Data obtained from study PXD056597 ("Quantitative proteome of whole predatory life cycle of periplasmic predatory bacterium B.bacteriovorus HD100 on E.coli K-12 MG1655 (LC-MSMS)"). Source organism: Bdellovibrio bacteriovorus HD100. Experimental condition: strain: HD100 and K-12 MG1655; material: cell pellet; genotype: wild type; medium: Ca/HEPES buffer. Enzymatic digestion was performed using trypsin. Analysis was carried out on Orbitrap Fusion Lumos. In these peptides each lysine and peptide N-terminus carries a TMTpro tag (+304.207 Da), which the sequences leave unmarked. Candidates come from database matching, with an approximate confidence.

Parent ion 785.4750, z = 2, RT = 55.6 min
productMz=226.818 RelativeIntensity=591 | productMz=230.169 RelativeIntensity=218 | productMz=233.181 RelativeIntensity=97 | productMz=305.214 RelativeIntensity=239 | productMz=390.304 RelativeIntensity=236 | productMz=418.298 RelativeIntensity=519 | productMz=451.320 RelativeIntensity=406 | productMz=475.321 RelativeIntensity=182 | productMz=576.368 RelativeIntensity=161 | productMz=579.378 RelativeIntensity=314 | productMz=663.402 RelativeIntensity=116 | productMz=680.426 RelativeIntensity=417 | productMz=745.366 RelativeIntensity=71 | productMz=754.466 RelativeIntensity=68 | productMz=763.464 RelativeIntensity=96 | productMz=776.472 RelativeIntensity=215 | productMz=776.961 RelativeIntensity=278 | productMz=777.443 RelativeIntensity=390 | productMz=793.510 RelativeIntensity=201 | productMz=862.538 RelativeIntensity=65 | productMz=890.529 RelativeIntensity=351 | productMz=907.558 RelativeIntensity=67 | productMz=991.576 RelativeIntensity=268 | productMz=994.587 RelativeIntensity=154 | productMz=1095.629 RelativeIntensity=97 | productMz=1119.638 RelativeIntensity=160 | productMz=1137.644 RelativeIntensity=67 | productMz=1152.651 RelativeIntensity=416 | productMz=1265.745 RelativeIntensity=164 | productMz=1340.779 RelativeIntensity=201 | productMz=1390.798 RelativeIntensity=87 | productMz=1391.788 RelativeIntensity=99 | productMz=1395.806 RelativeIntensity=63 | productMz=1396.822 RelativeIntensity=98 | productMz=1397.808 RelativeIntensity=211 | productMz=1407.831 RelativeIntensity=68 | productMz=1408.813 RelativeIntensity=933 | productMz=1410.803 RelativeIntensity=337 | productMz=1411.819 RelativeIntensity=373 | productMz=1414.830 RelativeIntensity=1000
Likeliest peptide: LGTSNLTQK 0.99
Error: -1.8 ppm
Taxon: Bdellovibrio bacteriovorus
Neutral mass: 1568.935 Da
Stretches of unproven order: none
Explained peaks: 305.214 -> intact tag, 390.304 -> a1, 418.298 -> b1, 451.320 -> y1, 475.321 -> b2, 576.368 -> b3, 579.378 -> y2, 663.402 -> b4, 680.426 -> y3, 776.472 -> precursor-18^2+, 776.961 -> precursor-17^2+, 777.443 -> b5, 793.510 -> y4, 862.538 -> a6, 890.529 -> b6, 907.558 -> y5, 991.576 -> b7, 994.587 -> y6, 1095.629 -> y7, 1119.638 -> b8, 1152.651 -> y8